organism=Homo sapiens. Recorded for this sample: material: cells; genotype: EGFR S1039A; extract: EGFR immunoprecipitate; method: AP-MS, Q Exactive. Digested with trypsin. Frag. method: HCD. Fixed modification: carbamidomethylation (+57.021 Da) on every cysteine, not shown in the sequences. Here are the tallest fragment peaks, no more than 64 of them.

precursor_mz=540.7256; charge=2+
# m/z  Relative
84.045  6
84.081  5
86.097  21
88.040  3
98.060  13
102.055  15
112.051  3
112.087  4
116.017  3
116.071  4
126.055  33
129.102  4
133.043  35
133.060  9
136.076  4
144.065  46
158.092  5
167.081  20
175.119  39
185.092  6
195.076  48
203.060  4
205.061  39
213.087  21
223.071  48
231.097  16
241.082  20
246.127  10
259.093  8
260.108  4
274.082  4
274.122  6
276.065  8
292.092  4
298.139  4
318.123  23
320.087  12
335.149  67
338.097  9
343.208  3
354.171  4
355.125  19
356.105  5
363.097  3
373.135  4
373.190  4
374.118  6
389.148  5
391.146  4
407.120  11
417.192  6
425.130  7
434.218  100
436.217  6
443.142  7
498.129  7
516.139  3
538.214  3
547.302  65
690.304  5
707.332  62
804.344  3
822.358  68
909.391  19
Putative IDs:
1. [Acetyl]-ESDCLVCR - 99%
Modified residues: acetylation on the N-terminus
Elemental formula: C41H69N13O17S2
Calculated mass: 1079.4376 Da
Bond coverage: 7 of 7
From protein: Epidermal growth factor receptor (EGFR, P00533)
Residues: 245-252
Organism: Homo sapiens
Observed mass: 1079.437 Da
Order not shown by the fragments: none
Peak annotations:
m/z 434.218: y3
m/z 822.358: y6
m/z 335.149: y2
m/z 547.302: y4
m/z 707.332: y5
m/z 144.065: a1
m/z 175.119: y1
m/z 133.043: imm. C(cam)
m/z 318.123: y2-NH3
m/z 86.097: imm. L/I
m/z 241.082: b2-H2O
m/z 909.391: y7
m/z 231.097: a2
m/z 102.055: imm. E
m/z 246.127: internal-CL-CO
m/z 276.065: internal-DC
m/z 259.093: b2
m/z 274.122: internal-CL
m/z 84.045: imm. E-H2O
m/z 417.192: y3-NH3
m/z 374.118: b3
m/z 158.092: y1-NH3
m/z 389.148: internal-DCL
m/z 690.304: y5-NH3
m/z 356.105: b3-H2O
m/z 112.087: imm. R-NH3
m/z 260.108: internal-VC
m/z 354.171: y5(2+)
m/z 373.190: internal-CLV
m/z 88.040: imm. D
m/z 516.139: b4-H2O
m/z 804.344: y6-H2O
m/z 363.097: internal-SDC